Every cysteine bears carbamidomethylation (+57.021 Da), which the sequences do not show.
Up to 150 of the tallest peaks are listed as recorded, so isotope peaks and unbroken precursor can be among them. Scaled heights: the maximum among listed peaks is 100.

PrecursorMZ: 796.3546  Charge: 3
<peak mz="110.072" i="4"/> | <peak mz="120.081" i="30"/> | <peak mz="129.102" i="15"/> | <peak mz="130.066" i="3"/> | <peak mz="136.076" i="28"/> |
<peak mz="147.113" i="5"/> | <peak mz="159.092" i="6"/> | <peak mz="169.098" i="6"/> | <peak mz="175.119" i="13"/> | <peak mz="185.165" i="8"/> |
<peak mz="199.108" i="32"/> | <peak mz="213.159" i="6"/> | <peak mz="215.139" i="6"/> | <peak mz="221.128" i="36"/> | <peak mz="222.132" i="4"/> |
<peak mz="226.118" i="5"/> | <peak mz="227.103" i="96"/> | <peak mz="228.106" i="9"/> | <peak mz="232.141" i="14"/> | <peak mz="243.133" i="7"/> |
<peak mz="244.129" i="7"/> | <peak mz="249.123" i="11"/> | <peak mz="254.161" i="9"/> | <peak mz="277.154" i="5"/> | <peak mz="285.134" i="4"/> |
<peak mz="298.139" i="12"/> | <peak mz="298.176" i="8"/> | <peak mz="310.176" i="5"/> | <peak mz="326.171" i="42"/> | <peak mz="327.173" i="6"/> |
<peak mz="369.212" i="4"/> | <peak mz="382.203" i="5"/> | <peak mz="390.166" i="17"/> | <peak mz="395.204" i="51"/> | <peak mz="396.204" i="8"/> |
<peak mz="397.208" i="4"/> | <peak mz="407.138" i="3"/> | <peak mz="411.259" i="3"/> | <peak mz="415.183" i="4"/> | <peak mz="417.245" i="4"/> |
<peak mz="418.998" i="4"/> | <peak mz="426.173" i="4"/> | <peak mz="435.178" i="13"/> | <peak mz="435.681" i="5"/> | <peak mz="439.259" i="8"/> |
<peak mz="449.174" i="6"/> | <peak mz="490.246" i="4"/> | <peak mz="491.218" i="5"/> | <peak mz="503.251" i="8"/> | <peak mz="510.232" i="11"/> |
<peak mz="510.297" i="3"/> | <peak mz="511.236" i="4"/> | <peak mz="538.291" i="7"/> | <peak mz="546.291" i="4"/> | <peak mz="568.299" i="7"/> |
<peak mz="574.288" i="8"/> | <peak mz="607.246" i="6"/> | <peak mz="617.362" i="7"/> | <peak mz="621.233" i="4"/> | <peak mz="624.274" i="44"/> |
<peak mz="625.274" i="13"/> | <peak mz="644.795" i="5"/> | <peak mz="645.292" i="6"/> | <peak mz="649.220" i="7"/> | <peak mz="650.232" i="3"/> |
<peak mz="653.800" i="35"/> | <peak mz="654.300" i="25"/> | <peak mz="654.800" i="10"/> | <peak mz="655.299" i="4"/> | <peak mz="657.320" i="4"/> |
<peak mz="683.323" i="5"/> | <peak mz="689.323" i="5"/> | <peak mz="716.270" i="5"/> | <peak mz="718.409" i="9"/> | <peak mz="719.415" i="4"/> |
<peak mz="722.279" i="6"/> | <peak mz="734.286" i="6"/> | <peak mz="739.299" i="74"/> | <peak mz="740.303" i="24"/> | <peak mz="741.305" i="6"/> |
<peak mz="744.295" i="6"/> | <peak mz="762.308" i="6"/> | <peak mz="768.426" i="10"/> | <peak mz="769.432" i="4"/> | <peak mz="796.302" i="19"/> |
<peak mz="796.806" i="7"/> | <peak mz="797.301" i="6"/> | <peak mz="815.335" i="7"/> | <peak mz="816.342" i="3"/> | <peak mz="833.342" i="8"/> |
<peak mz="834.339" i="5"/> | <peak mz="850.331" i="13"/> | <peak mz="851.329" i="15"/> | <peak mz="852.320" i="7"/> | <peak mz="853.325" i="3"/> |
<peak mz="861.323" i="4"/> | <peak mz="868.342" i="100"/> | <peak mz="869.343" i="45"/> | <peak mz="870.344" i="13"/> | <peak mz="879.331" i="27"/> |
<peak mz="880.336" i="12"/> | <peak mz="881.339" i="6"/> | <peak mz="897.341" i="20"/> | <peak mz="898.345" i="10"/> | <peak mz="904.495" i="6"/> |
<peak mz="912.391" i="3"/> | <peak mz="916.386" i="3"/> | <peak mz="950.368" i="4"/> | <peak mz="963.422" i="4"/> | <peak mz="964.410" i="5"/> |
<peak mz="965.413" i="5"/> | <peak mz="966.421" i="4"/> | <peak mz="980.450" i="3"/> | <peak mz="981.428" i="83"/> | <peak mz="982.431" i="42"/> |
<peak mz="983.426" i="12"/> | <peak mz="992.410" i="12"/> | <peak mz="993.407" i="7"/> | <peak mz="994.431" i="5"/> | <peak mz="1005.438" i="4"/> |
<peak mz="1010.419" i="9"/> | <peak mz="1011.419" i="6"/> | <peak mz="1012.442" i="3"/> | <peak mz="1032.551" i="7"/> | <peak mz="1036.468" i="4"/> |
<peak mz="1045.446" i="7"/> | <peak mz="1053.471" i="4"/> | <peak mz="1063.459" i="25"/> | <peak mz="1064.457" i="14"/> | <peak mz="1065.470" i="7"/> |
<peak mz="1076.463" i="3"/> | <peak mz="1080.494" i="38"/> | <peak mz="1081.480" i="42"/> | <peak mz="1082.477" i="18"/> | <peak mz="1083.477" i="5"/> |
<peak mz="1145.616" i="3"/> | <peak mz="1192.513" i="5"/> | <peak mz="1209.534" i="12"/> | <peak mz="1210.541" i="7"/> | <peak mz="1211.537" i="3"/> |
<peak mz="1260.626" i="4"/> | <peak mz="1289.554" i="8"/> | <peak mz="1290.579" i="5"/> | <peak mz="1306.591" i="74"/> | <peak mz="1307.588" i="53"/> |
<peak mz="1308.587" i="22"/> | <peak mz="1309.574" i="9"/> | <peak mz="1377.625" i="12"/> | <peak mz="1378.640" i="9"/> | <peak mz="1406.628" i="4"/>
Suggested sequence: [+42.0106]-FCGTPEYLAPEVLEDNDYGR
Confidence in the match: 0.99
Mods: acetylation on the N-terminus
Calculated mass: 2386.0423 Da
Precursor error: -0.2 ppm
Order taken from the database: F1-G3, T4-E6
Peak labels:
120.081 immonium F
136.076 immonium Y
169.098 internal AP
175.119 y1
185.165 internal VL-CO
199.108 internal TP
213.159 internal VL
215.139 internal LE-CO
227.103 internal PE
228.106 internal PE M+1
232.141 y2
243.133 internal LE
277.154 internal YL
298.139 internal APE
326.171 internal PEV
327.173 internal PEV M+1
390.166 internal PEY
395.204 y3
396.204 y3 M+1
397.208 internal APEV
407.138 b3
491.218 y8²⁺
503.251 internal PEYL
510.232 y4
511.236 y4 M+1
568.299 internal PEVLE
574.288 internal PEYLA
607.246 y5-NH3
624.274 y5
625.274 y5 M+1
644.795 y11-H2O²⁺
645.292 y11-NH3²⁺
653.800 y11²⁺
654.300 y11²⁺ M+1
654.800 y11²⁺ M+2
655.299 y11²⁺ M+3
683.323 internal PEVLED
689.323 y12²⁺
716.270 b6-H2O
722.279 y6-NH3
734.286 b6
739.299 y6
740.303 y6 M+1
741.305 y6 M+2
850.331 y7-H2O
868.342 y7
869.343 y7 M+1
870.344 y7 M+2
879.331 b7-H2O
880.336 b7-H2O M+1
881.339 b7-H2O M+2
897.341 b7
898.345 b7 M+1
963.422 y8-H2O
964.410 y8-NH3
965.413 y8-NH3 M+1
966.421 y8-NH3 M+2
981.428 y8
982.431 a8
983.426 a8 M+1
992.410 b8-H2O
993.407 b8-H2O M+1
1010.419 b8
1011.419 b8 M+1
1063.459 b9-H2O
1064.457 b9-H2O M+1
1065.470 b9-H2O M+2
1080.494 y9
1192.513 y10-NH3
1209.534 y10
1210.541 y10 M+1
1211.537 y10 M+2
1289.554 b11-H2O
1306.591 y11
1307.588 y11 M+1
1308.587 y11 M+2
1377.625 y12
1378.640 a12
1406.628 b12

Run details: Derived from Homo sapiens. MS/MS fragmentation: HCD.